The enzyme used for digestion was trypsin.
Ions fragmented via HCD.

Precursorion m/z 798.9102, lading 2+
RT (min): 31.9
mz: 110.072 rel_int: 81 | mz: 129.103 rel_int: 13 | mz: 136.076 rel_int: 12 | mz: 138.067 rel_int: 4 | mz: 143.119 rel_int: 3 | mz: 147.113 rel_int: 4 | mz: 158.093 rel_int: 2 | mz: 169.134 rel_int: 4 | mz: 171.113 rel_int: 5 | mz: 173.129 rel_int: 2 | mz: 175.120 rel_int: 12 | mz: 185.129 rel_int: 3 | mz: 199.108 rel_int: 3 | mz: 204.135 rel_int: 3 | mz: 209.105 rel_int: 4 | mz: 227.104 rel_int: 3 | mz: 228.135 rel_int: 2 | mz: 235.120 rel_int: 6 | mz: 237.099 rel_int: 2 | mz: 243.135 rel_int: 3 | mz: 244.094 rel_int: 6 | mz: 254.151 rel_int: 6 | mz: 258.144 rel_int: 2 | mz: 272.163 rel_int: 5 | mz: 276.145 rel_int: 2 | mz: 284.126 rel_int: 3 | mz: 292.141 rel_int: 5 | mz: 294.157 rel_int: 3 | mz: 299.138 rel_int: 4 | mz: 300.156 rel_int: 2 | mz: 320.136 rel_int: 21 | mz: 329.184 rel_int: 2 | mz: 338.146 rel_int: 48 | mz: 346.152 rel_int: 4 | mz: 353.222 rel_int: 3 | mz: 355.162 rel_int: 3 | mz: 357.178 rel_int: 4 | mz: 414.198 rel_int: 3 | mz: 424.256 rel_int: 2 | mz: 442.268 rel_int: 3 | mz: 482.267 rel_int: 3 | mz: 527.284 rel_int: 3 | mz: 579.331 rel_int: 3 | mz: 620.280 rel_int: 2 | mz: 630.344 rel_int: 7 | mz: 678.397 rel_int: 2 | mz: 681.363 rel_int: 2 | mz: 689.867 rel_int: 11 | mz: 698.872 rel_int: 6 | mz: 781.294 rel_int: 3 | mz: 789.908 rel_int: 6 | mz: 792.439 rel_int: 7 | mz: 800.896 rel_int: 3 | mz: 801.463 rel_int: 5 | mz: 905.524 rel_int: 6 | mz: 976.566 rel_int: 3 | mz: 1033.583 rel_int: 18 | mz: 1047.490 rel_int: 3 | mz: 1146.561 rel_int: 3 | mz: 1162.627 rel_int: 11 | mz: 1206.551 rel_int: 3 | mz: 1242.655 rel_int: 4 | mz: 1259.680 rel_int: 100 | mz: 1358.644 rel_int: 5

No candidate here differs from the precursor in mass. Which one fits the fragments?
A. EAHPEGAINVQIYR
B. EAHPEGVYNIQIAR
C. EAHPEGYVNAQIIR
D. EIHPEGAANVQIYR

Candidate A, EAHPEGAINVQIYR. b and y ions with a match: 13 for A, 8 for B, 8 for C and 6 for D.

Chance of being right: 99%
Ion assignments: 110.072 (H immonium), 136.076 (Y immonium), 158.093 (y1-NH3), 175.120 (y1), 185.129 (internal AI), 199.108 (internal PE-CO), 209.105 (internal AH), 227.104 (internal PE), 228.135 (internal IN), 235.120 (internal HP), 284.126 (internal PEG), 320.136 (b3-H2O), 338.146 (b3), 355.162 (internal PEGA), 579.331 (y4), 630.344 (y11²⁺), 678.397 (y5), 689.867 (y12-H2O²⁺), 698.872 (y12²⁺), 789.908 (p-H2O²⁺), 792.439 (y6), 905.524 (y7), 976.566 (y8), 1033.583 (y9), 1146.561 (b11), 1162.627 (y10), 1242.655 (y11-NH3), 1259.680 (y11)